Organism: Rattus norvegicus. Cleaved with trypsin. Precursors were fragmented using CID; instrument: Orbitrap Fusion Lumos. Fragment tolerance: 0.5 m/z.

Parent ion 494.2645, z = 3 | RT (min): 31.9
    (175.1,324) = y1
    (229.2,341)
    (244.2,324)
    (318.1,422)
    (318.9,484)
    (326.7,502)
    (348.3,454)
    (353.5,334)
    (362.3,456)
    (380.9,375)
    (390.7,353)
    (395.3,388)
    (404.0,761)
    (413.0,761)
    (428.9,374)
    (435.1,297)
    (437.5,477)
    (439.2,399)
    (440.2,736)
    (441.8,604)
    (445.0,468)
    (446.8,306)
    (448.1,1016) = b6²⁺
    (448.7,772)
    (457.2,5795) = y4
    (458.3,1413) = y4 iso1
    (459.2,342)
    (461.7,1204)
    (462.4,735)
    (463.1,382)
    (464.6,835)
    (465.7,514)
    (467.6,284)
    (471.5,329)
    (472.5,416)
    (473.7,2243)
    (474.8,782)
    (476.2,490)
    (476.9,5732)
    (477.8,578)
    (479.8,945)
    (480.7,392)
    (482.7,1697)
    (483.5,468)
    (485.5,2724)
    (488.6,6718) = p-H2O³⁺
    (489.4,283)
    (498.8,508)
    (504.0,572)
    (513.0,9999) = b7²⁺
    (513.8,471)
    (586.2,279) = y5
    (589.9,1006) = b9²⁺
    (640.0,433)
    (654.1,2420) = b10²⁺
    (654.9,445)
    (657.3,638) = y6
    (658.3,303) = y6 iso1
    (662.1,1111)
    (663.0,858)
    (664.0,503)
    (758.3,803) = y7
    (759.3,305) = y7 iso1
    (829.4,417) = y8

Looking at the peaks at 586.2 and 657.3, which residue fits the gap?
The spacing of 71.1 matches alanine (A), whose residue mass is 71.0.

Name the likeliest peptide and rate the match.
{"(tmt)-REHATAEPGQR": "firm, 99%"}

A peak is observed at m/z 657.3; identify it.
Identity of m/z 657.3: y6 - the last 6 residues (AEPGQR), charge 1+.

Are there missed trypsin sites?
Missed cleavage count: 1; located after R1.

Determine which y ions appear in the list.
y1, y4, y5, y6, y7 and y8.

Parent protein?
Serine and arginine rich splicing factor 4 (Srsf4, G3V798), residues 409 to 419.